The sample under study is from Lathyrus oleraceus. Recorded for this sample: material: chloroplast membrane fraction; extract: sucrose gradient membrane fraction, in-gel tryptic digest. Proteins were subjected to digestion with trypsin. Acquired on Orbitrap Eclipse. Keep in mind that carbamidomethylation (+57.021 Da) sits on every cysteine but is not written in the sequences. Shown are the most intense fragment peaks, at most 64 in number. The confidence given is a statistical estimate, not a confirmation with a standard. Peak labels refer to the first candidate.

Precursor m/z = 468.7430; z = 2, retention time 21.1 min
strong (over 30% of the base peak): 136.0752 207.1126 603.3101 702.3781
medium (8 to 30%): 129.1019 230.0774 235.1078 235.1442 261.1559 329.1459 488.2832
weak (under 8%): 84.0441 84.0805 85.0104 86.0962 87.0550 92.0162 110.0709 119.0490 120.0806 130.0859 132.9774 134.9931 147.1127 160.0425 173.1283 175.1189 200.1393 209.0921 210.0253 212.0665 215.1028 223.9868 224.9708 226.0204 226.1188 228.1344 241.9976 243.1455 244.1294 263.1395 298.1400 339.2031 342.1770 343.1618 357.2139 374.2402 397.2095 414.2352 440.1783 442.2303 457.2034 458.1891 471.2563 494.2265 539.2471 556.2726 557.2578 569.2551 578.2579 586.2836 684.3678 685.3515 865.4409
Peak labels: 207.1126 (a2), 136.0752 (Imm-Y), 702.3781 (y6), 603.3101 (y5), 261.1559 (y2), 235.1078 (b2), 329.1459 (internal-VDN), 488.2832 (y4), 129.1019 (y1-H2O), 235.1442 (internal-YV-CO), 230.0774 (internal-DN), 84.0805 (Imm-K-NH3), 86.0962 (Imm-L/I), 374.2402 (y3), 343.1618 (internal-DNL), 147.1127 (y1), 244.1294 (y2-NH3), 442.2303 (internal-VDNL), 228.1344 (internal-NL), 865.4409 (y7), 685.3515 (y6-NH3), 130.0859 (y1-NH3), 200.1393 (internal-NL-CO), 586.2836 (y5-NH3), 215.1028 (internal-VD), 87.0550 (Imm-N), 471.2563 (y4-NH3), 243.1455 (y2-H2O), 684.3678 (y6-H2O), 457.2034 (internal-DNLN), 263.1395 (internal-YV), 357.2139 (y3-NH3), 342.1770 (internal-NLN)
First choice: AYVDNLNK
Conf.: 0.99
Modified residues: none
Theoretical neutral mass: 935.4712 Da
Error: +0.2 ppm
Backbone bonds with an ion: 7 of 7
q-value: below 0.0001
Residues whose order the peaks leave open: none